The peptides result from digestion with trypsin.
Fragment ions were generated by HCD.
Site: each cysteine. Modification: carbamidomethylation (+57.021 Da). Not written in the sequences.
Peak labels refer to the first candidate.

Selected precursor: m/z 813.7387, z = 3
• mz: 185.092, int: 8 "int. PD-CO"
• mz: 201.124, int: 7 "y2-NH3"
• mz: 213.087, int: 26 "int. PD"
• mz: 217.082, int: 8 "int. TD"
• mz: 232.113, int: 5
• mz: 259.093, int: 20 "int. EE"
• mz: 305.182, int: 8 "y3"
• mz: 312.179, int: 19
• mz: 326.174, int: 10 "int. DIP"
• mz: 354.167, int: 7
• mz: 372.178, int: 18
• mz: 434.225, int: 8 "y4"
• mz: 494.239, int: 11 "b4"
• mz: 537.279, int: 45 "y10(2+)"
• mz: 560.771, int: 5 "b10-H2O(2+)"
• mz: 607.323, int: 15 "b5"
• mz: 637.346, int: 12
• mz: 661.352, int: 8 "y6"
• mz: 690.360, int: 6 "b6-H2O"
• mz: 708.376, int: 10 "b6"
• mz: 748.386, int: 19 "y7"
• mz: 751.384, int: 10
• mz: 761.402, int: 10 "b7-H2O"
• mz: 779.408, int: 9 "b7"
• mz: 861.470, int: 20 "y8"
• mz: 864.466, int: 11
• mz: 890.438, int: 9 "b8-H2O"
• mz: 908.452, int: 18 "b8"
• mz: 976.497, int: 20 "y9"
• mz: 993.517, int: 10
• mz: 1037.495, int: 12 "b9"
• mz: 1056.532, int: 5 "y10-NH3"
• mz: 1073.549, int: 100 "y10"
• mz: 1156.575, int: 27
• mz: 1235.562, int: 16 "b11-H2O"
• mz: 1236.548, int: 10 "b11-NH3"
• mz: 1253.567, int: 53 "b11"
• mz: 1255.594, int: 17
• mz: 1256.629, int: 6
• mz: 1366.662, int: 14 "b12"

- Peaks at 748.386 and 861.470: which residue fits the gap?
  The spacing comes out at 113.084. That corresponds to leucine or isoleucine (L/I), residue mass 113.084.

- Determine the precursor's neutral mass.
  A neutral mass of 2438.194 Da follows from (m/z − 1.00728) × 3.

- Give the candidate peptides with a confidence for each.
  {"ENLHLTAEETDIPDLSNLESAK": 0.99}

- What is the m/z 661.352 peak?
  The peak at m/z 661.352 belongs to y6, i.e. the last 6 residues (NLESAK), charge 1+.

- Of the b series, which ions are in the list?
  b4, b5, b6, b7, b8, b9, b11 and b12.

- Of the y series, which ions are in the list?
  y3, y4, y6, y7, y8, y9 and y10.

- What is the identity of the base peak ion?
  m/z 1073.549: y10, the last 10 residues (PDLSNLESAK), charge 1+.